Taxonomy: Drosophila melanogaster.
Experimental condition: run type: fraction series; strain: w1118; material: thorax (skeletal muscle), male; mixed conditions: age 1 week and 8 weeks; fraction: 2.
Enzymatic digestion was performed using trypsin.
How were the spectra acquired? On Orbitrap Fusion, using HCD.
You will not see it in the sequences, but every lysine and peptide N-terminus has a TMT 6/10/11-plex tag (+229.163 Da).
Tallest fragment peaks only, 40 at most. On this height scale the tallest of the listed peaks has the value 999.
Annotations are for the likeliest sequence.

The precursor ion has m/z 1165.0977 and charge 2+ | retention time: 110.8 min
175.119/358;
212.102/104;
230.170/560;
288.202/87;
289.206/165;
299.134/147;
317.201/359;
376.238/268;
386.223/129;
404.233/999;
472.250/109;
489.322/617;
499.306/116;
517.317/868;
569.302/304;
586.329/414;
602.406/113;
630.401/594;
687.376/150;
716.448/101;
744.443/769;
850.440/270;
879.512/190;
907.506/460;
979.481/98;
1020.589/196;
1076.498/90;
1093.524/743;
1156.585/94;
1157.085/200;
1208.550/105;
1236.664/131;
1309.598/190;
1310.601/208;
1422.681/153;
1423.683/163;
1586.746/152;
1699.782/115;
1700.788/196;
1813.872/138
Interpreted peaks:
b2	404.233
b3	517.317
b5	744.443
y9	1093.524
a3	489.322
b4	630.401
cleaved tag	230.170
b6	907.506
y5	586.329
b1	317.201
y1	175.119
y5-NH3	569.302
y7	850.440
a2	376.238
y11 iso1	1310.601
precursor-NH3++ iso1	1157.085
y14 iso1	1700.788
b7	1020.589
a6	879.512
y11	1309.598
a1	289.206
y12 iso1	1423.683
y12	1422.681
y6	687.376
internal PNS	299.134
b9	1236.664
b2-H2O	386.223
b3-H2O	499.306
y14	1699.782
a4	602.406
y4-NH3	472.250
y10	1208.550
internal PN	212.102
a5	716.448
y8	979.481
precursor-NH3++	1156.585
y9-NH3	1076.498
y2	288.202
Potential peptides:
* SSILNYLTDNEYTPNSLR, probability 0.99
Modifications: only the fixed ones
Molecular formula: C99[13C]4H162N25[15N]O35
Calculated monoisotopic mass: 2328.1800 Da
Precursor error: +0.3 ppm
Share of listed intensity explained: 97%
Bonds covered: 15 of 17
Order not shown by the fragments: P14-S16